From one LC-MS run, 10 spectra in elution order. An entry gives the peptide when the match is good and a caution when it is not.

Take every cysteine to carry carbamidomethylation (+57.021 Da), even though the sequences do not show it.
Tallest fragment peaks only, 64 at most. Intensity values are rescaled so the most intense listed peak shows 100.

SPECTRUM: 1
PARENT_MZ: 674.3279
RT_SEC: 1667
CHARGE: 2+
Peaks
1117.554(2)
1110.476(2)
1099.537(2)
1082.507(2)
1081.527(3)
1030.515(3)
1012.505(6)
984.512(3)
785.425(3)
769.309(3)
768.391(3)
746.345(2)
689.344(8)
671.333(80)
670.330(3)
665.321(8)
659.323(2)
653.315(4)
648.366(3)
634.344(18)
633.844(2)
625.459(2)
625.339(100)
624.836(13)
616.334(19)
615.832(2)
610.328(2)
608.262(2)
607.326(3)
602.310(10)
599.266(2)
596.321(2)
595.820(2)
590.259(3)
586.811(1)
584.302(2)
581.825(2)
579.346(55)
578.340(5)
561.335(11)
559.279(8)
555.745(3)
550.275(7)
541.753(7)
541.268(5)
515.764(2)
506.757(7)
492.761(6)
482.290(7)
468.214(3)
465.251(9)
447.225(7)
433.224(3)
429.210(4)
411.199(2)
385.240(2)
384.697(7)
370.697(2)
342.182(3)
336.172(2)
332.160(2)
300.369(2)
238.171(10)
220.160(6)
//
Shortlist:
1) SSQR[Label:13C(6)]HS[Phospho]PPFSK[Label:2H(4)]: firm
Identified fragments: 220.160 y2-H2O; 238.171 y2; 332.160 int PFS; 336.172 b6-H3PO4++; 342.182 int PPF; 384.697 b7-H3PO4++; 385.240 y3; 429.210 int PPFS; 433.224 b8-H3PO4++; 465.251 b4; 482.290 y4; 506.757 b9-H3PO4++; 550.275 b10-H3PO4++; 555.745 b9++; 561.335 y5-H2O; 579.346 y5; 581.825 y10-H3PO4++; 584.302 b5-H2O; 590.259 b10-H2O++; 599.266 b10++; 602.310 b5; 625.339 prec-H3PO4++; 648.366 y6-H3PO4; 665.321 prec-H2O++; 671.333 b6-H3PO4; 746.345 y6; 768.391 b7-H3PO4; 769.309 b6; 785.425 y7-H3PO4; 1012.505 b9-H3PO4; 1099.537 b10-H3PO4; 1110.476 b9

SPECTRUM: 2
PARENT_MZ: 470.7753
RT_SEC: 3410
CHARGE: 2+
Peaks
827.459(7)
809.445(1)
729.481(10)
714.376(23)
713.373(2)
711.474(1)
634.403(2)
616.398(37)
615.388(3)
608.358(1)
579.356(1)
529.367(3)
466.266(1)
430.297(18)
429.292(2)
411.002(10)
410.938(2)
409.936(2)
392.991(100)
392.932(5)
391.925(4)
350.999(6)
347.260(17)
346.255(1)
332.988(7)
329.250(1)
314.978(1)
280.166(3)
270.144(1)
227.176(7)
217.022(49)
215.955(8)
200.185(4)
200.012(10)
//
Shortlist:
1) IISVT[Phospho]PVK[Label:2H(4)]: good
2) IIS[Phospho]VTPVK[Label:2H(4)]: speculative
Same sequence; the site is what is uncertain.
Identified fragments for the leading candidate: 227.176 b2; 329.250 y3-H2O; 347.260 y3; 430.297 y4-H3PO4; 529.367 y5-H3PO4; 616.398 y6-H3PO4; 714.376 y6; 729.481 y7-H3PO4; 809.445 y7-H2O; 827.459 y7

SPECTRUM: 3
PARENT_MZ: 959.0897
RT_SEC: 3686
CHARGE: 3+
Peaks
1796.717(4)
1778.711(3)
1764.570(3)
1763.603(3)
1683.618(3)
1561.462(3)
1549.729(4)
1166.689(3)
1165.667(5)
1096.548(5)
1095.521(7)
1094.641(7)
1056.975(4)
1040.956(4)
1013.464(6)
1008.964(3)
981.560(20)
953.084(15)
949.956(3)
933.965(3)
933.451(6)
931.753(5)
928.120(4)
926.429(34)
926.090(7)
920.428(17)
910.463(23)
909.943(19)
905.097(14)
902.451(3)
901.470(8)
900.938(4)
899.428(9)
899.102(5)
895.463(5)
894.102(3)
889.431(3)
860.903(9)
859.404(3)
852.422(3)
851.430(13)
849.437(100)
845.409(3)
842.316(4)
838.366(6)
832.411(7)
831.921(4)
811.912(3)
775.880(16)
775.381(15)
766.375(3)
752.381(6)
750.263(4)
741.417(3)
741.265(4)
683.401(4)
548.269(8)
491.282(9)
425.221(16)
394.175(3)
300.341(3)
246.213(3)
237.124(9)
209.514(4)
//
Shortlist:
1) EDS[Phospho]M[Oxidation]EDR[Label:13C(6)]GEEDDSLAIK[Label:2H(4)]PPQQMSR[Label:13C(6)]: good
Identified fragments: 246.213 int IK[Label:2H(4)]; 425.221 y7++; 491.282 y8++; 683.401 y12++; 750.263 b13-H3PO4++; 752.381 y6; 832.411 y7-NH3; 842.316 b15-H3PO4++; 849.437 y7; 926.429 prec-H3PO4+++; 953.084 prec-H2O+++; 981.560 y8; 1094.641 y9; 1763.603 b15-H2O; 1796.717 b16-H3PO4

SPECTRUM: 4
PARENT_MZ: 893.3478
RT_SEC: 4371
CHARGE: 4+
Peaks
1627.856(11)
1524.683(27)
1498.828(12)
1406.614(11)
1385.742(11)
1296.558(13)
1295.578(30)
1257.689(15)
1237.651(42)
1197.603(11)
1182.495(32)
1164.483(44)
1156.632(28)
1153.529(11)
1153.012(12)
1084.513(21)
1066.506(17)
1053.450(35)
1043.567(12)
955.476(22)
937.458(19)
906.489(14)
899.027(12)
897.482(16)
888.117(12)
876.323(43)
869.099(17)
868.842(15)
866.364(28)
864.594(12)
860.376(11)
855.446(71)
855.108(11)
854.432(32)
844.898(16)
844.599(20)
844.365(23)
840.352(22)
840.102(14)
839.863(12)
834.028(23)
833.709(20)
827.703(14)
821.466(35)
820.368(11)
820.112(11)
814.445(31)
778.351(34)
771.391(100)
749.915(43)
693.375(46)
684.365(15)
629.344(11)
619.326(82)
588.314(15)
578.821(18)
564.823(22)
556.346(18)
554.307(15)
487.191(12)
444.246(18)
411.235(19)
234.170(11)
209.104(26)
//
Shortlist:
1) AHS[Phospho]EKDQPPFGDSDDS[Phospho]VEADKS[Phospho]S[Phospho]PGIHLER: speculative
2) AHS[Phospho]EKDQPPFGDS[Phospho]DDSVEADKS[Phospho]S[Phospho]PGIHLER: speculative
3) AHS[Phospho]EKDQPPFGDS[Phospho]DDS[Phospho]VEADKSS[Phospho]PGIHLER: speculative
4) AHS[Phospho]EKDQPPFGDS[Phospho]DDS[Phospho]VEADKS[Phospho]SPGIHLER: speculative
Same sequence; the site is what is uncertain.
Identified fragments for the leading candidate: 209.104 b2; 411.235 y7++; 487.191 b8++; 554.307 y4; 778.351 b7-H3PO4; 821.466 y7; 840.352 y14-H2O++; 868.842 prec-H3PO4++++; 869.099 prec-H3PO4++++ M+1; 876.323 b7; 899.027 y23+++

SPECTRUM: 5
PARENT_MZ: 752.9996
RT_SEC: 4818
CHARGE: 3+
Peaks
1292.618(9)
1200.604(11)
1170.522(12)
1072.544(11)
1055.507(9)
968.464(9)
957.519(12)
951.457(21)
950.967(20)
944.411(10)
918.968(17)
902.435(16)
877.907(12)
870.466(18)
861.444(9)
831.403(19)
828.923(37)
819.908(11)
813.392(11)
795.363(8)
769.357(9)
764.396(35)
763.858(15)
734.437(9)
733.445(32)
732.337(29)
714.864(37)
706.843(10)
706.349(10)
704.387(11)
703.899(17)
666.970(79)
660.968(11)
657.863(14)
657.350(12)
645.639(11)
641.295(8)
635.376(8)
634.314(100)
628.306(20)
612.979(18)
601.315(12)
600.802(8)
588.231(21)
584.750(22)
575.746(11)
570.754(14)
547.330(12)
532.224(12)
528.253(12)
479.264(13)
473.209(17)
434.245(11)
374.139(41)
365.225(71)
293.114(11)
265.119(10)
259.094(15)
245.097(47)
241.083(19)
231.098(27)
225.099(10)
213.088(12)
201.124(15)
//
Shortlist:
1) EEPM[Oxidation]EVDIQDSHVSIS[Phospho]PSR[Label:13C(6)]: firm
Identified fragments: 201.124 int SI; 225.099 int SH; 231.098 a2; 241.083 b2-H2O; 245.097 int PM[Oxidation]; 259.094 b2; 365.225 y3; 374.139 int EPM[Oxidation]; 434.245 y4-H3PO4; 473.209 int PM[Oxidation]EV; 479.264 y9-H3PO4++; 528.253 y9++; 532.224 y4; 547.330 y5-H3PO4; 588.231 int PM[Oxidation]EVD; 600.802 y11-H3PO4++; 657.350 y12-H3PO4++; 666.970 y17+++; 706.349 y12++; 714.864 y13-H3PO4++; 732.337 y6; 763.858 y13++; 764.396 y14-H3PO4++; 813.392 y14++; 828.923 y15-H3PO4++; 831.403 y7; 877.907 y15++; 902.435 y16-H3PO4++; 950.967 y17-H3PO4++; 951.457 y8-NH3; 957.519 y9-H3PO4; 968.464 y8; 1055.507 y9; 1072.544 y10-H3PO4; 1170.522 y10; 1200.604 y11-H3PO4

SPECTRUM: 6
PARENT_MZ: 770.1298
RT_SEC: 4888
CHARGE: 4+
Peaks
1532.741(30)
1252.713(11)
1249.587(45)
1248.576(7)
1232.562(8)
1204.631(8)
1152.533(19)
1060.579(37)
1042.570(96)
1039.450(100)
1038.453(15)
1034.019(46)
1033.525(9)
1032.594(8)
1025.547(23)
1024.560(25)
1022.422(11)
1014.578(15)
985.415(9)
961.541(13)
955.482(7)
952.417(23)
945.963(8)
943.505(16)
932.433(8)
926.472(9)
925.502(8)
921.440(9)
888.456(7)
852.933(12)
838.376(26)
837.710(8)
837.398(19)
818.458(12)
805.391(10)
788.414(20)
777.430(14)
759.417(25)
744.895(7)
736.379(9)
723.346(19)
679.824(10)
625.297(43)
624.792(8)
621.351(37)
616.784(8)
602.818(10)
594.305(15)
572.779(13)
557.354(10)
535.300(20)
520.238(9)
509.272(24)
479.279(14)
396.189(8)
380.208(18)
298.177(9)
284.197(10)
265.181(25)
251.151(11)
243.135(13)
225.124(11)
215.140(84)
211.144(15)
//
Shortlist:
1) LGIAVIHGEAQDAESDLVDGR[Label:13C(6)]HS[Phospho]PPM[Oxidation]VR[Label:13C(6)]: good
Identified fragments: 284.197 b3; 557.354 y5-CH4SO; 572.779 y9++; 594.305 b12-NH3++; 602.818 b12++; 621.351 y5; 625.297 y16+++; 679.824 y11++; 736.379 y12++; 744.895 y13-H3PO4++; 788.414 y14-H3PO4++; 837.398 y14++; 837.710 y22+++; 852.933 y15-H3PO4++; 888.456 y16-H3PO4++; 945.963 y17-H3PO4++; 961.541 b10; 1204.631 b12

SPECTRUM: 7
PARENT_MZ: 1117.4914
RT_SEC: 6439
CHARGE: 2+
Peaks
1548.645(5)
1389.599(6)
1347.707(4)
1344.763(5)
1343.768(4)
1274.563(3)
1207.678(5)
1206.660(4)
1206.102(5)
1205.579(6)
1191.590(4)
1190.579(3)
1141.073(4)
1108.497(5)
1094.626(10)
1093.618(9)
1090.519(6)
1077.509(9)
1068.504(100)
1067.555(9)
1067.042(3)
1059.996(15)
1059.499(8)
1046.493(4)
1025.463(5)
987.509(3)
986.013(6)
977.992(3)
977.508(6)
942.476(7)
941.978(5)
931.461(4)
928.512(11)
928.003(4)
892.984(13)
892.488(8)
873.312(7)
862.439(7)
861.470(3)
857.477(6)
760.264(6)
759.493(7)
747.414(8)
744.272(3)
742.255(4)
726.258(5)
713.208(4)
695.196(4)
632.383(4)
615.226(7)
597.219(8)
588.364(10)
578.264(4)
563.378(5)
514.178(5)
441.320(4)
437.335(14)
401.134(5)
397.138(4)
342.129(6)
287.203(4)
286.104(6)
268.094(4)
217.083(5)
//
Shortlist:
1) R[Label:13C(6)]NLLEDDS[Phospho]DEEEDFFLR[Label:13C(6)]: good
Identified fragments: 588.364 y4; 632.383 b5; 747.414 b6; 862.439 b7; 931.461 b8-H3PO4; 1046.493 b9-H3PO4; 1068.504 prec-H3PO4++; 1090.519 y8; 1108.497 prec-H2O++; 1274.563 y10-H3PO4; 1389.599 y11-H3PO4; 1548.645 b13-H3PO4

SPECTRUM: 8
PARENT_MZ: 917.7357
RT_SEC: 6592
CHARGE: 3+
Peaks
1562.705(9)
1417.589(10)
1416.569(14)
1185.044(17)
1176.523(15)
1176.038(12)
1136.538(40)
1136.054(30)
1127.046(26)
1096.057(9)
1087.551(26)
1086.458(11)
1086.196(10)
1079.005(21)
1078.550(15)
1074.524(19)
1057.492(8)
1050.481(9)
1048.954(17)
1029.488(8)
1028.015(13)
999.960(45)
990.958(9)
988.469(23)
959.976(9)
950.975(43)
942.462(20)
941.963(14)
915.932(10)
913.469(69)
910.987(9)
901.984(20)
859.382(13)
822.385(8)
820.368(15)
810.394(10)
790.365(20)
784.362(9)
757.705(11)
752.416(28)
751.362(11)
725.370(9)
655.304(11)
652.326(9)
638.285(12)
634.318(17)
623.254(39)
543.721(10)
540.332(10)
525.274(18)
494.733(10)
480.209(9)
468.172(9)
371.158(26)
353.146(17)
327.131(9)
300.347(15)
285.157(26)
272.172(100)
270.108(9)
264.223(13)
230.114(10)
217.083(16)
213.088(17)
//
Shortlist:
1) GLNPDGTPALSTLGGFS[Phospho]PAS[Phospho]KPSS[Phospho]PR: good
Identified fragments: 270.108 int PDG; 272.172 y2; 285.157 b3; 327.131 int NPD; 371.158 int PDGT; 480.209 b5-NH3; 494.733 y9-H3PO4++; 525.274 y5-H3PO4; 543.721 y9++; 623.254 y5; 638.285 b7-NH3; 655.304 b7; 751.362 y6; 820.368 y7-H3PO4; 859.382 y16-H3PO4++; 988.469 y9-H3PO4; 999.960 y19-H3PO4++; 1048.954 y19++; 1050.481 y20-H3PO4++; 1079.005 y21-H3PO4++; 1086.458 y9; 1185.044 y23-H3PO4++; 1416.569 y13-H3PO4

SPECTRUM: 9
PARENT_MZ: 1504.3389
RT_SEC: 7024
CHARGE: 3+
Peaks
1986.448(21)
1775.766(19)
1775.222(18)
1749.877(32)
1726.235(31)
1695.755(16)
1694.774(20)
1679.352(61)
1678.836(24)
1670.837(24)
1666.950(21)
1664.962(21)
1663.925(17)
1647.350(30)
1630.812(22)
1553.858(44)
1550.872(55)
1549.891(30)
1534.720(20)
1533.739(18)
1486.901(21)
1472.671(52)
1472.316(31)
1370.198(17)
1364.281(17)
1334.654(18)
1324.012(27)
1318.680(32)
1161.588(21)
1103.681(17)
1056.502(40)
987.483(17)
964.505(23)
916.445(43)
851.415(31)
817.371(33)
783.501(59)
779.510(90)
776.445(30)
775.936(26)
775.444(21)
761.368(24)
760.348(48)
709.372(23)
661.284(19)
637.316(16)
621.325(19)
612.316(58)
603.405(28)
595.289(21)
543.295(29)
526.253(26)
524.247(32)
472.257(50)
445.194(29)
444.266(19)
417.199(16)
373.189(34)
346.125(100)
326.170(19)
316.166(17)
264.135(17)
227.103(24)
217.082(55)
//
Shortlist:
1) VPEPEALDLPDDLNLDS[Phospho]EDK[Label:2H(4)]NGGEDTDNEEGEEENPLEIK[Label:2H(4)]: speculative
2) VPEPEALDLPDDLNLDSEDK[Label:2H(4)]NGGEDT[Phospho]DNEEGEEENPLEIK[Label:2H(4)]: speculative
Same sequence; the site is what is uncertain.
Identified fragments for the leading candidate: 326.170 b3; 603.405 y5; 637.316 y11-NH3++; 851.415 b8; 964.505 b9; 1161.588 y10; 1533.739 y13

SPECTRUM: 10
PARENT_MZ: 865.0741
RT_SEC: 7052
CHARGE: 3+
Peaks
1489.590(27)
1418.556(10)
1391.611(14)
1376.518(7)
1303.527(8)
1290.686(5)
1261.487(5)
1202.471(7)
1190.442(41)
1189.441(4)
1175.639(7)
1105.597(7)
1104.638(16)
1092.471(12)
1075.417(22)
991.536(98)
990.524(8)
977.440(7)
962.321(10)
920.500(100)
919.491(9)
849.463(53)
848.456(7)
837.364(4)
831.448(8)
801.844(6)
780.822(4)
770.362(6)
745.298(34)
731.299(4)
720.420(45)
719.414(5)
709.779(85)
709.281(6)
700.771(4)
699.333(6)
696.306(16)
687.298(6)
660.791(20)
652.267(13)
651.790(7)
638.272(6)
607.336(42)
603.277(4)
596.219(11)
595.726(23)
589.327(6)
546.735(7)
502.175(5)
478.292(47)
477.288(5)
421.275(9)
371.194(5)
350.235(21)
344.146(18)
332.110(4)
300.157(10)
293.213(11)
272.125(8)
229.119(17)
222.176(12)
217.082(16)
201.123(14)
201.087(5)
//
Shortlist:
1) SEDS[Phospho]TK[Label:2H(4)]DDIDLDALAAEIEGAGAAK[Label:2H(4)]: fair
2) SEDST[Phospho]K[Label:2H(4)]DDIDLDALAAEIEGAGAAK[Label:2H(4)]: speculative
Same sequence; the site is what is uncertain.
Identified fragments for the leading candidate: 201.087 int AE; 201.123 int DI-CO; 217.082 b2; 222.176 y2; 229.119 int DI; 272.125 int AAE; 293.213 y3; 300.157 int LDA; 332.110 b3; 344.146 int DDI; 350.235 y4; 371.194 int DALA; 421.275 y5; 478.292 y6; 502.175 b5-H3PO4; 546.735 b10-H3PO4++; 589.327 y7-H2O; 595.726 b10++; 603.277 b11-H3PO4++; 607.336 y7; 652.267 b11++; 660.791 b12-H3PO4++; 696.306 b13-H3PO4++; 700.771 b12-H2O++; 709.779 b12++; 720.420 y8; 745.298 b13++; 801.844 b14++; 831.448 y9-H2O; 837.364 b15++; 849.463 y9; 920.500 y10; 977.440 b9-H3PO4; 991.536 y11; 1075.417 b9; 1092.471 b10-H3PO4; 1190.442 b10; 1290.686 y14; 1303.527 b11; 1391.611 b13-H3PO4; 1418.556 b12; 1489.590 b13

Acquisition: Sample origin: Homo sapiens. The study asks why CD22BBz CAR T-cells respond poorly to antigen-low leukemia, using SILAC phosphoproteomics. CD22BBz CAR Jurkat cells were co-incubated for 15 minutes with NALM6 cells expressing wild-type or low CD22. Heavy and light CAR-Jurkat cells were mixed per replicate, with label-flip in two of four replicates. SDS/TCEP lysis, SP3 digestion with Lys-C/trypsin, TiO2 then Fe-NTA phosphopeptide enrichment, high-pH C18 fractionation into 12 concatenated fractions; SILAC (light/medium/heavy) analysed on Q Exactive HF-X. Conditions of this sample: strain: Jurkat (CD22BBz CAR clone) co-incubated with NALM6; material: cells; time: 15 min co-incubation; extract: phosphopeptides (TiO2 and Fe-NTA enrichment); fraction: high pH fraction 11. The protease here was trypsin. MS2 spectra: HCD, acquired on Q Exactive HF-X.